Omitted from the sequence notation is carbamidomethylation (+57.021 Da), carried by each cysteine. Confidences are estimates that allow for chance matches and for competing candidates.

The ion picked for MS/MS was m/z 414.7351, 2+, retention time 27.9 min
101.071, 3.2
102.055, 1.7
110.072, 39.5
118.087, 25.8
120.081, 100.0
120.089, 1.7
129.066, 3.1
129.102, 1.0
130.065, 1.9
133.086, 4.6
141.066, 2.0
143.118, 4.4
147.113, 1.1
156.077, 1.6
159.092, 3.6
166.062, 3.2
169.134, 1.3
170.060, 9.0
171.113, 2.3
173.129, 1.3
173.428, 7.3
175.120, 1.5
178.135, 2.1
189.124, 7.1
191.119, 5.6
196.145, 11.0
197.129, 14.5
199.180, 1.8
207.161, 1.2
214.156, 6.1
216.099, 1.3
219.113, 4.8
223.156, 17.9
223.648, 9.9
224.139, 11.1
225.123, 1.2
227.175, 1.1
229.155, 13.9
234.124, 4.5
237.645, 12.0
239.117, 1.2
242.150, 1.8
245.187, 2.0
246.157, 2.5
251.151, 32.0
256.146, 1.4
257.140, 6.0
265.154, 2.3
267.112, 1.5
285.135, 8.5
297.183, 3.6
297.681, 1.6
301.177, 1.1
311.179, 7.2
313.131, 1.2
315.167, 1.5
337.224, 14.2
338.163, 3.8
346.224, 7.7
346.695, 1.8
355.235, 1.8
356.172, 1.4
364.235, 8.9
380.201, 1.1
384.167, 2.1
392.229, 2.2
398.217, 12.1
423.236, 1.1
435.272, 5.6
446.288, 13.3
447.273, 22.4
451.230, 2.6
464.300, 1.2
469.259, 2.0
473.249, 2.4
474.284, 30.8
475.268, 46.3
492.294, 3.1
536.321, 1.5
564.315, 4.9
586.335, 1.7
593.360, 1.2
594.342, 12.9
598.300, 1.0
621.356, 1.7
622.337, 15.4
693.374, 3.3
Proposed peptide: HLIAEFV (fairly confident)
Mods: none
Elemental formula: C40H61N9O10
Calculated mass: 827.4541 Da
Mass error: +1.8 ppm
Matched intensity: 38%
Fragment assignments: 102.055 (E immonium); 110.072 (H immonium); 118.087 (y1); 120.081 (F immonium); 223.156 (a2); 251.151 (b2); 265.154 (y2); 346.224 (b3-H2O); 364.235 (b3); 435.272 (b4); 536.321 (a5); 564.315 (b5); 693.374 (b6-H2O)

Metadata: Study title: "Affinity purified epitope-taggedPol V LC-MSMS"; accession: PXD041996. The origin of the sample is Arabidopsis thaliana. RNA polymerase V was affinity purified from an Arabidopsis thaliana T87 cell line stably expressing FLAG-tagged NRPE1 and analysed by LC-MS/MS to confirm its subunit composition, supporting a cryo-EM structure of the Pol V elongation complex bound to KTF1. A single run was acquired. The sample: strain: T87 cell line; material: cultured cells; genotype: stably expressing 3xFLAG-10xHis-NRPE1 and GFP; extract: anti-FLAG affinity purified Pol V complex; medium: JPL3 medium. Peptides were generated by digestion with trypsin. Fragmentation: HCD; instrument: Q Exactive.